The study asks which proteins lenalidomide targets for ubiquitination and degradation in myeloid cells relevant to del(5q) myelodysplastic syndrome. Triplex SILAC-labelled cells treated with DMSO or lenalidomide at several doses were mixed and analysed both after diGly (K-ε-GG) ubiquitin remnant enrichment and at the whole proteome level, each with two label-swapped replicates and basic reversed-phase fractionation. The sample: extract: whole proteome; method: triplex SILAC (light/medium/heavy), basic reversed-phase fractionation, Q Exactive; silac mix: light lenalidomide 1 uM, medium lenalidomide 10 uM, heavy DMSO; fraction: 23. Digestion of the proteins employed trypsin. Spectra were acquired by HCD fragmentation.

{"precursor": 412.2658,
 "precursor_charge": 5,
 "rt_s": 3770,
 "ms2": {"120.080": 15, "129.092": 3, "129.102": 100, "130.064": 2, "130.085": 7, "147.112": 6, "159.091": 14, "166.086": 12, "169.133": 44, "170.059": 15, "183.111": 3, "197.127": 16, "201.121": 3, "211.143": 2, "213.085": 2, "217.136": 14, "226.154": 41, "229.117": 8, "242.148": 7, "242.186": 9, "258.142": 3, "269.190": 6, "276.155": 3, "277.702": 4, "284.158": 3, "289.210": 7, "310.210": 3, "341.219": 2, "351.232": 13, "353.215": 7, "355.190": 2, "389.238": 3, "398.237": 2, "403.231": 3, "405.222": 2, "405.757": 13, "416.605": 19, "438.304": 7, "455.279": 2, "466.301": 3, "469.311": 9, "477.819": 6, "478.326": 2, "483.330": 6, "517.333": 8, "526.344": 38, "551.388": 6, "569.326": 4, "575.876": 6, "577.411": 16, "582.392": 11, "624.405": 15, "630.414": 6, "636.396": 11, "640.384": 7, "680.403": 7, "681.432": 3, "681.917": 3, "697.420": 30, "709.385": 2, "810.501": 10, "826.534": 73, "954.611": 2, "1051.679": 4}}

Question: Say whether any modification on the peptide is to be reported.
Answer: Negative.

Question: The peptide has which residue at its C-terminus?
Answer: K, lysine.

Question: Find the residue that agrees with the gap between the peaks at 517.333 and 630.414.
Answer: The distance between the peaks is 113.081, which fits the residue mass of leucine or isoleucine (L/I), 113.084.

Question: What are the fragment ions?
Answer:
- y1, 147.112
- y2, 276.155
- y3, 389.238
- y4, 517.333
- y5, 630.414
- y7, 826.534
- y8^2, 477.819
- y9, 1051.679
- y9^2, 526.344
- y9^3, 351.232
- y10^2, 575.876
- y11^2, 624.405
- y11^3, 416.605
- y12^2, 681.917
- b2, 242.186
- b4, 483.330
- b5, 582.392
- b7, 810.501
- b7^2, 405.757
- y1-H2O, 129.102
- y1-NH3, 130.085
- y2-H2O, 258.142
- y8-NH3^2, 469.311
- b3-H2O^2, 169.133
- b4-NH3, 466.301
- int PV, 197.127
- int LD-CO, 201.121
- int DP, 213.085
- int PK, 226.154
- int LD, 229.117
- int LQ, 242.148
- int PVI, 310.210
- int LQV, 341.219
- int KPVI, 438.304
- int PVIKI, 551.388

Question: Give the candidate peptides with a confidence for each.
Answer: IKLQVLDPVPKPVIKIEK (prob. 0.99)

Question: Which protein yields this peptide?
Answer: CD48 antigen (CD48, P09326), residues 123 to 140.

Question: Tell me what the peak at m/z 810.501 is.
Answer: It is b7 at m/z 810.501: the first 7 residues (IKLQVLD), charge 1+.